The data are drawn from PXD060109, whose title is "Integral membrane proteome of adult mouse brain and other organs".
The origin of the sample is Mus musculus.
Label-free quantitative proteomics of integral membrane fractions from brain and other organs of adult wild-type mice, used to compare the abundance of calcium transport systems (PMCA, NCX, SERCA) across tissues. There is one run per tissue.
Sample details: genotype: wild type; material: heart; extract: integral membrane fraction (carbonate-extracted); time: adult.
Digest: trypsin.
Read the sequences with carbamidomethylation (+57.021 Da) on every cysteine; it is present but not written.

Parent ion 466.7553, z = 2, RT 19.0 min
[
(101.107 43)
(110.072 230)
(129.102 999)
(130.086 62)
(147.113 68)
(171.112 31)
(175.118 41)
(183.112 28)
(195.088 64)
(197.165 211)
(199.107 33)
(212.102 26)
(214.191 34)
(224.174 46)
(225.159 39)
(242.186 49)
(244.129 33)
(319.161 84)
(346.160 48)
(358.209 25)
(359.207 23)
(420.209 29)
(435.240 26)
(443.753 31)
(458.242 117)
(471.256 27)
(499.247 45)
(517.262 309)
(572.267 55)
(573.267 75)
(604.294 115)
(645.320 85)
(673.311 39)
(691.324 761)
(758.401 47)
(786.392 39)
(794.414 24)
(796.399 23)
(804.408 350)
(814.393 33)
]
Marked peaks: y1 at 147.11; y3 at 319.16; y4 at 420.21; y5 at 517.26; y6 at 604.29; y7 at 691.32; y8 at 804.41; b2 at 242.19; b8 at 786.39; y1-H2O at 129.10; y1-NH3 at 130.09; y2-H2O at 244.13; y5-H2O at 499.25; y7-H2O at 673.31; b2-H2O at 224.17; b2-NH3 at 225.16; a1 at 101.11; a2 at 214.19; a8 at 758.40; prec-NH3^2+ at 458.24; int(PT-CO) at 171.11; int(PT) at 199.11
Match: KISSPTGS(fo)K
How sure: probable, 90%
Other candidates: nothing close
Modifications: formylation on S8; Chemical formula: C39H69N11O15; Calculated mass: 931.4975 Da; Precursor mass error: -1.5 ppm; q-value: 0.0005; Protein: Prohibitin-2 (Phb2, O35129); Observed mass: 931.496 Da; Stretches of unproven order: G7-S8